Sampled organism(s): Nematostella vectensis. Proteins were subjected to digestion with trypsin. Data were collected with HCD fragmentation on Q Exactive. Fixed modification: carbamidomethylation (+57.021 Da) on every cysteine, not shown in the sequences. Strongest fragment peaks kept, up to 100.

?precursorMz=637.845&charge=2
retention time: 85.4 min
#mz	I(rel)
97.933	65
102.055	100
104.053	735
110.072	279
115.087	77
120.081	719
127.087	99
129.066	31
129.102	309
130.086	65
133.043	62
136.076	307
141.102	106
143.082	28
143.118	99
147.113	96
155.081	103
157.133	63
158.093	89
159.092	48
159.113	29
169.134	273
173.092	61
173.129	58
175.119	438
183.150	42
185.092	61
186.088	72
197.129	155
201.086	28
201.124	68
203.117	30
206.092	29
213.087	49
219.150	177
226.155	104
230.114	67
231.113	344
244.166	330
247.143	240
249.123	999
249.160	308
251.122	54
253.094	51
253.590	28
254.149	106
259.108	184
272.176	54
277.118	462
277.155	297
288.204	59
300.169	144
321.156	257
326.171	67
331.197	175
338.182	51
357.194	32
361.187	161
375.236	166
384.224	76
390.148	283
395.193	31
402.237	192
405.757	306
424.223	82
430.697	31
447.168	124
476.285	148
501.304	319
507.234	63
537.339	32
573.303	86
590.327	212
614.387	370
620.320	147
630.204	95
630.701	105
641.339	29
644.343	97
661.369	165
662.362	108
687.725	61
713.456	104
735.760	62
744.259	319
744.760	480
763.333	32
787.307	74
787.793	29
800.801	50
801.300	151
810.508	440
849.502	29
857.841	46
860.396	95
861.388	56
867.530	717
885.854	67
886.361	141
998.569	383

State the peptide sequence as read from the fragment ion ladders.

For the precursor at m/z 637.845 in charge state 2+, the neutral mass is 1273.675 Da.

y ions read from the C-terminal end; the starting point is water plus a proton (19.018):
y1 147.113: +128.095 = K
y2 244.166: +97.053 = P
y3 331.197: +87.031 = S
y4 402.237: +71.040 = A
y5 501.304: +99.067 = V
y6 614.387: +113.083 = L/I
y7 713.456: +99.069 = V
y8 810.508: +97.052 = P
y9 867.530: +57.022 = G
y10 998.569: +131.039 = M
How far from the last y ion to MH+? 276.11 = a gap consistent with E + F

What the steps support is <276.11>MGPVLVASPK; they leave the rest open. Mass does not tell L from I, so L stands for either.

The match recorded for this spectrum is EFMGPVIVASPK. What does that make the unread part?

The gap of 276.11 is EF, calculated 276.111.
Peptide mass: 1273.674 Da (calculated).

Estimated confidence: very high
Peak annotations: 249.123 (a2), 104.053 (imm. M), 120.081 (imm. F), 867.530 (y9), 277.118 (b2), 810.508 (y8), 998.569 (y10), 614.387 (y6), 244.166 (y2), 501.304 (y5), 129.102 (y1-H2O), 405.757 (y8²⁺), 390.148 (b3-H2O), 169.134 (int. PV-CO), 402.237 (y4), 259.108 (b2-H2O), 331.197 (y3), 197.129 (int. PV), 447.168 (b4-H2O), 254.149 (int. GPV), 713.456 (y7), 226.155 (y2-H2O), 155.081 (int. GP), 102.055 (a1), 127.087 (int. GP-CO), 147.113 (y1), 384.224 (y4-H2O), 130.086 (y1-NH3), 185.092 (int. SP)